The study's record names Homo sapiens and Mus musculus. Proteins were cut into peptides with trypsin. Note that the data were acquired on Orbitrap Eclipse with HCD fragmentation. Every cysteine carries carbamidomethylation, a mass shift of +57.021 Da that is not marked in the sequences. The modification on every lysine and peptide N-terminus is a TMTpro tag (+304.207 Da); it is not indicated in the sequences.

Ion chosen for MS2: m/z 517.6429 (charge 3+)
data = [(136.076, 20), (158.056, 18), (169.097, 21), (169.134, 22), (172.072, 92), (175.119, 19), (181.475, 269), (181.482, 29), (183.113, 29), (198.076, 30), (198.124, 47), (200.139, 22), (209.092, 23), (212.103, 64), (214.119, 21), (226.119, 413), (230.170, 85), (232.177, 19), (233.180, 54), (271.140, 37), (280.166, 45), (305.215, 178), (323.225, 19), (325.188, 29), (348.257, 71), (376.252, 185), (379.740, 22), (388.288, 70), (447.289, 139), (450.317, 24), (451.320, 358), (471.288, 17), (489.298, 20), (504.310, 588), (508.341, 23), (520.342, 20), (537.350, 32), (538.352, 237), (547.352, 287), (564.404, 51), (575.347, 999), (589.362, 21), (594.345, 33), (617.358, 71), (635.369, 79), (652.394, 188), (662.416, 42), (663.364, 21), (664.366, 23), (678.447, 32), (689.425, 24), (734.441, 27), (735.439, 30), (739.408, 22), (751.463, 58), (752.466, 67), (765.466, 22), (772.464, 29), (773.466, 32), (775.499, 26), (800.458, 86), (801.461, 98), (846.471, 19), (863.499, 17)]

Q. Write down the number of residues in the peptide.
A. 10 residues in total.

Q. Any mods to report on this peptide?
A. No modifications to list.

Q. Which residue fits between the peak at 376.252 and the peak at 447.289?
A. The gap amounts to 71.037; the matching residue is alanine (A) at residue mass 71.037.

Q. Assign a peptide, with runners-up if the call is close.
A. AAGAPQVNSK (confidence 0.99)

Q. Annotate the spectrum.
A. 575.347 (b_4), 504.310 (b_3), 226.119 (int PQ), 451.320 (y_1), 547.352 (a_4), 538.352 (y_2), 652.394 (y_3), 376.252 (b_1), 305.215 (intact tag), 447.289 (b_2), 800.458 (b_6), 635.369 (y_3-NH3), 348.257 (a_1), 751.463 (y_4), 198.124 (int PQ-CO), 325.188 (int PQV), 772.464 (a_6), 734.441 (y_4-NH3), 169.097 (int AP), 214.119 (int VN), 520.342 (y_2-H2O)

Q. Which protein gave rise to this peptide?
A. Neurabin-2 (Ppp1r9b, Q6R891, Mus musculus), residues 233 to 242.